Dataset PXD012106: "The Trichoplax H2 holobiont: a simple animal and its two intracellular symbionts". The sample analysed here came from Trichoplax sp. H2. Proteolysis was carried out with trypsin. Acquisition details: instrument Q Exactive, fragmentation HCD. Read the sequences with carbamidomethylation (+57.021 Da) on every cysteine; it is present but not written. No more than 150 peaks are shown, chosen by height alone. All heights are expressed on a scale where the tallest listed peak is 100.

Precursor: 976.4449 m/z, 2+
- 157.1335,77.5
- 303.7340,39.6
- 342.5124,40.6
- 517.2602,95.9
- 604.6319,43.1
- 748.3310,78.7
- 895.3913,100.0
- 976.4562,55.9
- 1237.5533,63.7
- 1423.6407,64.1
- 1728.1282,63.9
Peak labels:
157.1335  a2
517.2602  y5
748.3310  y7
895.3913  y8
1237.5533  y11
1423.6407  y12
Best hit: AIGEGTWNEVFCAPDSAK
Posterior probability: 0.90
Other contenders: none in contention
Modifications: only the fixed ones | Formula: C85H126N22O29S | Mass error: -1.5 ppm | Explained intensity: 66% | Cleavages seen: 5 of 17 | Observed mass: 1950.875 Da | Stretches of unproven order: A1-T6, N8-V10, C12-A13, P14-K18